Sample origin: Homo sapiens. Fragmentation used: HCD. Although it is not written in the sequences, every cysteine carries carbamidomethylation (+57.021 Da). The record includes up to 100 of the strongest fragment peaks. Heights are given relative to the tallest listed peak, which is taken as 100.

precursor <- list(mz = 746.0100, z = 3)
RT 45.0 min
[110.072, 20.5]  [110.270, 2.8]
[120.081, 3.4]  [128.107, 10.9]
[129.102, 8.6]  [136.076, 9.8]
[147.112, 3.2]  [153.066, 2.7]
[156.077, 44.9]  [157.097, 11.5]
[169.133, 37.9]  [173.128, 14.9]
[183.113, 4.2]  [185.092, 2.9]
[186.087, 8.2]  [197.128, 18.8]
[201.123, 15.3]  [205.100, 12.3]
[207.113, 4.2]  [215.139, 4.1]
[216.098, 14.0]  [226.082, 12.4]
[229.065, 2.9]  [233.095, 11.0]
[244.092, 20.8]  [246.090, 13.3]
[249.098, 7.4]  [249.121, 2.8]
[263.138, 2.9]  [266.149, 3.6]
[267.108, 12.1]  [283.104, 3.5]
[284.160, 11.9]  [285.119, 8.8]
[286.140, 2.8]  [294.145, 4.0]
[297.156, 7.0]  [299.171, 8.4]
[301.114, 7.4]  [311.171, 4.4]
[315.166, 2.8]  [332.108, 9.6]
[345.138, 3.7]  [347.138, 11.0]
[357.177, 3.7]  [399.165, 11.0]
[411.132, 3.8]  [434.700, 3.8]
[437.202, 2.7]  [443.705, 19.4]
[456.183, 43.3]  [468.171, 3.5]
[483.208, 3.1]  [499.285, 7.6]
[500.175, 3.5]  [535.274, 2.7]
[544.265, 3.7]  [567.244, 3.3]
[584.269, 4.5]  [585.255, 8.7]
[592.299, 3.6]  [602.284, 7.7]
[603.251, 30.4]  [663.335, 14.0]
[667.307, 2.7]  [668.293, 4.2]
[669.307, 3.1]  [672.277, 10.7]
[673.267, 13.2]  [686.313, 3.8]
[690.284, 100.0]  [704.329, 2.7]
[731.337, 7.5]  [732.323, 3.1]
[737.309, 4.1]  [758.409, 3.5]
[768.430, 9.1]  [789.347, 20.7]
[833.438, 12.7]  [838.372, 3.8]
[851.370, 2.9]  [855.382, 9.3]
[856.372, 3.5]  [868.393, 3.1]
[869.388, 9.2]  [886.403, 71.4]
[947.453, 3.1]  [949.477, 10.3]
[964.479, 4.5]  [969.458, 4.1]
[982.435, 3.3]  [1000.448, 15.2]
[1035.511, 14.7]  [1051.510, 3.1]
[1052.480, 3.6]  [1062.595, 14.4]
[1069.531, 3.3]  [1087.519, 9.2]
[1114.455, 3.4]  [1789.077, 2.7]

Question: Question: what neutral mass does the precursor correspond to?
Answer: It is 2235.008 Da, since (m/z − 1.00728) × 3 gives that value.

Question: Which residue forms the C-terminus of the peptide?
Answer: Histidine [H].

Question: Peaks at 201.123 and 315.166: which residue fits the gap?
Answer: The peaks are 114.043 apart, matching asparagine (N) with residue mass 114.043.

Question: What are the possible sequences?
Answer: VTNEGTTSTLTMNPVSFGNEH
Confidence in the match: 99%

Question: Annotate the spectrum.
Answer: y1 +H = 156.08 | y2 +E = 285.12 | y3 +N = 399.17 | y4 +G = 456.18 | y5 +F = 603.25 | y6 +S = 690.28 | y7 +V = 789.35 | y8 +P = 886.40 | y8++ = 443.71 | y9 +N = 1000.45 | y16++ = 868.39 | b2 +VT = 201.12 | b3 +N = 315.17 | y2-H2O = 267.11 | y6-H2O = 672.28 | y8-H2O++ = 434.70 | y9-H2O = 982.44 | y10-NH3 = 1114.46 | b2-H2O = 183.11 | b3-H2O = 297.16 | b6-H2O = 584.27 | b6-NH3 = 585.26 | b11-H2O = 1087.52 | a2 = 173.13 | internal-PV-CO = 169.13 | internal-PV = 197.13 | internal-TM-CO = 205.10 | internal-TL = 215.14 | internal-TN = 216.10 | internal-NE-H2O = 226.08 | internal-TM = 233.10 | internal-NE = 244.09 | internal-MN = 246.09 | internal-PVS-H2O = 266.15 | internal-NEG-H2O = 283.10 | internal-PVS = 284.16 | internal-NEG = 301.11 | internal-NPV = 311.17 | internal-TNE = 345.14 | internal-TMN = 347.14 | imm H = 110.07 | imm F = 120.08

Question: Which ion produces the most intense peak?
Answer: Assignment for m/z 690.284: y6, i.e. the last 6 residues (SFGNEH), charge 1+.

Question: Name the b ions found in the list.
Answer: b2 and b3.

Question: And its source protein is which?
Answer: Vascular cell adhesion protein 1 (VCAM1, P19320), residues 71 to 91.